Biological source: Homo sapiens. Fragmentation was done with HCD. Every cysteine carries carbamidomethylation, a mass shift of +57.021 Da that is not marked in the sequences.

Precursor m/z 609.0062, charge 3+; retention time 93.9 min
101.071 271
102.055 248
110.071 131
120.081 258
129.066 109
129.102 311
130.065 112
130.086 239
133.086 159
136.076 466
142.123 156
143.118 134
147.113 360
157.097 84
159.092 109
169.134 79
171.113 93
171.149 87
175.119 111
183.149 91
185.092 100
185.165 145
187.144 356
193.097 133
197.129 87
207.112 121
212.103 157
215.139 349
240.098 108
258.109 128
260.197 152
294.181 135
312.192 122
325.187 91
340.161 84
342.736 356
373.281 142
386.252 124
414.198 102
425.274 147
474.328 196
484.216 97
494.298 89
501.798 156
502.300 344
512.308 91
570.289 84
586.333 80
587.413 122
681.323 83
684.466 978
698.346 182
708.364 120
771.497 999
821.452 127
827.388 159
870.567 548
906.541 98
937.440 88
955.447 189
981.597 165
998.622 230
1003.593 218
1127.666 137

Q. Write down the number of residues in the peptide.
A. The peptide is 17 residues long.

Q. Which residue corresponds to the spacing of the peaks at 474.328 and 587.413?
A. The separation is 113.085, consistent with leucine or isoleucine (L/I) at residue mass 113.084.

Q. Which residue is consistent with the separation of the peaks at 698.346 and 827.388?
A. The gap is 129.042, which matches glutamate (E), residue mass 129.043.

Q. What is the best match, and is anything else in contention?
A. LTSGPNQEQVSPLTLLK, probability 0.99

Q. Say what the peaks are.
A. 101.071 imm. Q | 102.055 imm. E | 129.102 y1-H2O+ | 130.086 y1-NH3+ | 147.113 y1+ | 157.097 int. SP-CO | 185.092 int. SP | 187.144 y3++ | 197.129 b2-H2O+ | 212.103 int. PN | 215.139 b2+ | 240.098 int. QE-H2O | 258.109 int. QE | 260.197 y2+ | 294.181 int. PLT-H2O | 312.192 int. PLT | 340.161 int. PNQ | 342.736 y6++ | 373.281 y3+ | 386.252 y7++ | 425.274 int. PLTL | 474.328 y4+ | 570.289 b6+ | 587.413 y5+ | 681.323 b7-NH3+ | 684.466 y6+ | 698.346 b7+ | 771.497 y7+ | 827.388 b8+ | 870.567 y8+ | 937.440 b9-H2O+ | 955.447 b9+ | 981.597 y9-NH3+ | 998.622 y9+ | 1127.666 y10+

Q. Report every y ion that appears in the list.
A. y1, y2, y3, y4, y5, y6, y7, y8, y9 and y10.

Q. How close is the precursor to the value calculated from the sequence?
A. The theoretical value, m/z 609.0070, yields a relative error of -1.4 ppm.